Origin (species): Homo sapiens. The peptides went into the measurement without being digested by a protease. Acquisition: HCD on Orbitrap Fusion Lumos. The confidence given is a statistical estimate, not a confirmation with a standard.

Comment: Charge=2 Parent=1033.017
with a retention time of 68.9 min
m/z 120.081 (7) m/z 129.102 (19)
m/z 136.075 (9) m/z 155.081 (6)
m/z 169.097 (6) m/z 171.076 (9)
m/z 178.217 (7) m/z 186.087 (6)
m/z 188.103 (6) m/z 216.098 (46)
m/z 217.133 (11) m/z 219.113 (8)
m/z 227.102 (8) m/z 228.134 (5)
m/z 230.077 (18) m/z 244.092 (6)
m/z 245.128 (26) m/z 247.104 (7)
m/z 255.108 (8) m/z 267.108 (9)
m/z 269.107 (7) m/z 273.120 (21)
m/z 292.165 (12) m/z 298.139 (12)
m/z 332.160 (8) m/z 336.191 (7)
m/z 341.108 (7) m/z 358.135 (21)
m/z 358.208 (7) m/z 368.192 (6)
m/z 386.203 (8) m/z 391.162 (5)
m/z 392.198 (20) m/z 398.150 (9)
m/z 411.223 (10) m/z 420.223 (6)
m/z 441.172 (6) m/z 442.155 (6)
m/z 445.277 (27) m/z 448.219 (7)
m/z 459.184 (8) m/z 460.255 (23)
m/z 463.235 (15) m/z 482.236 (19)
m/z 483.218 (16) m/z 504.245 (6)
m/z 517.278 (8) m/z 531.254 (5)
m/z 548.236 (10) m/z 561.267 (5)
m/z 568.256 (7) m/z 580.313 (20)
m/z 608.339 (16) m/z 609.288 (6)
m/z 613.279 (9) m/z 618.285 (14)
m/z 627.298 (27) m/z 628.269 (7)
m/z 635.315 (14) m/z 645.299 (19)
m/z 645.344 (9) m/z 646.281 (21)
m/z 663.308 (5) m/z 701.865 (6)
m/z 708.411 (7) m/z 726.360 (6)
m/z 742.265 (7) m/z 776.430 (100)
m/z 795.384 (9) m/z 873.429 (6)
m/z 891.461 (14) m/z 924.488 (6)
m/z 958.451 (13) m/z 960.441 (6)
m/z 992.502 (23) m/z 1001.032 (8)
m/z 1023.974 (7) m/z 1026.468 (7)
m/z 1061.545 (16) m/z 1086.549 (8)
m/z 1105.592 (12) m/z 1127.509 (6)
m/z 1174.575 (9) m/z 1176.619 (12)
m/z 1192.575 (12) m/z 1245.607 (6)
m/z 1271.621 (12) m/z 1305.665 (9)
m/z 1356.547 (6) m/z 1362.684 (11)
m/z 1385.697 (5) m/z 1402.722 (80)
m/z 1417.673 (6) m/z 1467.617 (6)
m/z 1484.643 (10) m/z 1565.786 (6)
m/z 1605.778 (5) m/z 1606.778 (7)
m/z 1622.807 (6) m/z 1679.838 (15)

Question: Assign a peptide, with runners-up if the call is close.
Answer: NTGLGGYPEAITDPAYKGQI
Assignment confidence: 99%

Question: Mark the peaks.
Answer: 776.43 y7; 1402.72 y13; 216.10 b2; 445.28 y4; 627.30 PEAITD internal; 460.26 PAYK internal; 992.50 y9; 646.28 b7-NH3; 273.12 b3; 645.30 b7-H2O; 482.24 b6-H2O; 608.34 y5; 483.22 b6-NH3; 1679.84 y16; 891.46 y8; 635.32 a7; 1105.59 y10; 298.14 PEA internal; 292.17 YK internal; 1176.62 y11; 411.22 PEAI internal; 136.08 Y immonium; 1174.58 b12; 1305.67 y12; 227.10 PE internal; 517.28 PAYKG internal; 332.16 PAY internal; 255.11 b3-H2O; 386.20 b4; 358.21 a4; 1606.78 y15-NH3 13C; 701.87 y13(2+); 186.09 GQ internal; 420.22 AYKG internal; 368.19 b4-H2O; 1622.81 y15; 169.10 PA internal; 1565.79 y14; 960.44 b10; 188.10 a2; 663.31 b7; 1385.70 y13-NH3; 1605.78 y15-NH3; 228.13 GLG internal

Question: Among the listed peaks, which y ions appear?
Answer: y4, y5, y7, y8, y9, y10, y11, y12, y13, y14, y15 and y16.

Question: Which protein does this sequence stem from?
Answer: Carbamoyl-phosphate synthase [ammonia], mitochondrial (CPS1, P31327), residues 74 to 93.

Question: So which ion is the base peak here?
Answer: The peak at m/z 776.430 comes from y7, that is, the last 7 residues (PAYKGQI), charge 1+.

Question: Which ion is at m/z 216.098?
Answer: It is b2 at m/z 216.098: the first 2 residues (NT), charge 1+.